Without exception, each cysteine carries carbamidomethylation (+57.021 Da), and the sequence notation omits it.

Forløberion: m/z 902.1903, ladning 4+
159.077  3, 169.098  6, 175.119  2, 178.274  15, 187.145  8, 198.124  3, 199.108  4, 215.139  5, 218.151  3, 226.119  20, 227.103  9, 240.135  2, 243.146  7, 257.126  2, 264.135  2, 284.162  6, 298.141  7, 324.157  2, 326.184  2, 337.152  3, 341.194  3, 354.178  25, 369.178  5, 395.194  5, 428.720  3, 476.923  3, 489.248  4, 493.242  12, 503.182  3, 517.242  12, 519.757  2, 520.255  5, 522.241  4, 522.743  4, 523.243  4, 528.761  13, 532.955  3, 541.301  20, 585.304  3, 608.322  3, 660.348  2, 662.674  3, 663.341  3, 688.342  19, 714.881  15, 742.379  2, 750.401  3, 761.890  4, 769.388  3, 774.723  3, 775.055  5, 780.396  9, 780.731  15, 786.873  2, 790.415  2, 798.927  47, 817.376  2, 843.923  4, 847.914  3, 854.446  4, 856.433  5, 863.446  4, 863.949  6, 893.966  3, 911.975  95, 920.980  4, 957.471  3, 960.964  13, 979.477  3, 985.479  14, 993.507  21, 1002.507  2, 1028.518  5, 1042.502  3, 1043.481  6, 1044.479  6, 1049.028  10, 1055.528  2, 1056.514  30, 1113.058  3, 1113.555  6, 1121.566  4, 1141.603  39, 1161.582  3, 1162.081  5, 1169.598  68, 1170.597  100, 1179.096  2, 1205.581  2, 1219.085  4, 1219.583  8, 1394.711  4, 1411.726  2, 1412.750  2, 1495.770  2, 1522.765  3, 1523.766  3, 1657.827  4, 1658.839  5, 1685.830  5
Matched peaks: 175.119 (y1 +R) | 957.471 (y8) | 847.914 (y16(2+)) | 960.964 (y18(2+) +PE) | 1042.502 (y19(2+) +Y) | 1219.085 (y22(2+) +PQQ) | 520.255 (b4) | 688.342 (b6 +PA) | 856.433 (b8 +PA) | 428.720 (b8(2+)) | 985.479 (b9 +E) | 493.242 (b9(2+)) | 1056.514 (b10 +A) | 528.761 (b10(2+)) | 1169.598 (b11 +L) | 585.304 (b11(2+)) | 1394.711 (b13 +PQ) | 1522.765 (b14 +Q) | 761.890 (b14(2+)) | 1685.830 (b15 +Y) | 341.194 (y3-98) | 714.881 (y14-98(2+)) | 750.401 (y15-98(2+)) | 798.927 (y16-98(2+)) | 863.446 (y17-98(2+)) | 911.975 (y18-98(2+)) | 993.507 (y19-98(2+)) | 1121.566 (y21-98(2+)) | 519.757 (b10-18(2+)) | 660.348 (a6) | 1028.518 (a10) | 1141.603 (a11) | 1657.827 (a15) | 169.098 (internal-PA) | 198.124 (internal-PQ-28) | 199.108 (internal-EP-28) | 226.119 (internal-PQ) | 227.103 (internal-EP) | 240.135 (internal-APA) | 257.126 (internal-QQ) | 298.141 (internal-EPA) | 324.157 (internal-PEP) | 354.178 (internal-PQQ) | 369.178 (internal-APAE) | 395.194 (internal-EPAP) | 517.242 (internal-PQQY) | 863.949 (y17-98(2+)+i) | 1219.583 (y22(2+)+i) | 1523.766 (b14+i) | 1658.839 (a15+i)
ID: SFREPAPAEALPQQYPEPAPAALCGPPPRAPS(ph)R - 0.99
Modifications: phosphorylation on S32; Chemical formula: C157H242N45O49PS; Observed mass: 3604.732 Da; Stretches of unproven order: S1-E4, P5-A6, P7-A8, P12-Q13, P16-E17, P18-G25, P26-S32

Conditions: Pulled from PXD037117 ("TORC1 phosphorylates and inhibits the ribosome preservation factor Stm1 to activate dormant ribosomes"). Species listed for the study: Saccharomyces cerevisiae and Homo sapiens. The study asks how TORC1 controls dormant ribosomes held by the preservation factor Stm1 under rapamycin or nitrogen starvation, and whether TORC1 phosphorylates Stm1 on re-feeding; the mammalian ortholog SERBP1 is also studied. The experiment used Orbitrap Fusion Lumos as its mass spectrometer.